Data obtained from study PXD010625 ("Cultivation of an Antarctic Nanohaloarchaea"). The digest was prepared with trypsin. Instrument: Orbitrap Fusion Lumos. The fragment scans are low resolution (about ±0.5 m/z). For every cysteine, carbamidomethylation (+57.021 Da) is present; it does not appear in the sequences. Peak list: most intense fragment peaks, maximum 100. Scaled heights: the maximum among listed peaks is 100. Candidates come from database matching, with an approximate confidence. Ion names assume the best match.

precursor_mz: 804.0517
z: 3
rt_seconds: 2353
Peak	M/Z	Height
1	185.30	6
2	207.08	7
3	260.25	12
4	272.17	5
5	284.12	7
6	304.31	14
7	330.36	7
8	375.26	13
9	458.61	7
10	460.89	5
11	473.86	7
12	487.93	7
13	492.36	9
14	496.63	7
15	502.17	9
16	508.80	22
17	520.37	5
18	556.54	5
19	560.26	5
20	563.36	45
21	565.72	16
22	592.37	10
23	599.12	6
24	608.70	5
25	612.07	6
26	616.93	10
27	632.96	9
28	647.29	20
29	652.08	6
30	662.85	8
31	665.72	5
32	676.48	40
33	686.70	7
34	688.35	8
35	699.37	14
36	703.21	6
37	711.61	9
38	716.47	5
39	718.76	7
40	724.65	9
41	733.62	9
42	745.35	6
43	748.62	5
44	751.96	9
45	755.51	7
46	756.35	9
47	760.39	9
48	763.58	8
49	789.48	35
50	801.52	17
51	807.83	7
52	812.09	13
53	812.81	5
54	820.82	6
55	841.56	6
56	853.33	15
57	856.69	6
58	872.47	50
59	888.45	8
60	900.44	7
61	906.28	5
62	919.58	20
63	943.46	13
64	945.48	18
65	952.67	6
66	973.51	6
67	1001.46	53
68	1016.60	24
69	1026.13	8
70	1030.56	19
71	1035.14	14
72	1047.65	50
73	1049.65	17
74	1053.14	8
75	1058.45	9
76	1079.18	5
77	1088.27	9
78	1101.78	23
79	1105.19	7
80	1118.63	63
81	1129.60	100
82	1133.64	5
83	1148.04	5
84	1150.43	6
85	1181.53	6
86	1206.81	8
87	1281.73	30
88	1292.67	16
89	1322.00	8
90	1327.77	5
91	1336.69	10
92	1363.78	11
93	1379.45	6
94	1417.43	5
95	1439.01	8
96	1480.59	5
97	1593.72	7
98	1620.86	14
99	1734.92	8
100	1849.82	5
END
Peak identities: 260.25 y2, 375.26 y3, 563.36 y5, 676.48 y6, 789.48 y7, 1047.65 y9, 1118.63 y10, 1281.73 y11, 185.30 b2, 801.52 b7, 872.47 b8, 1001.46 b9, 1129.60 b10, 565.72 b10(2+), 1292.67 b11, 647.29 b11(2+), 1363.78 b12, 1734.92 b15, 1030.56 y9-17, 973.51 a9
Assignment: IATDRDEAEQYAEEILGMDLK
ID confidence: 0.99
Not ruled out: n/a
Monoisotopic mass: 2409.1370 Da
Mass error: -1.5 ppm
Share of listed intensity explained: 47%
Bond coverage: 12 of 20
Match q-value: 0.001
Neutral mass: 2409.133 Da
Residues the ladder does not order: I1-A2, T3-E7, G17-M18, L20-K21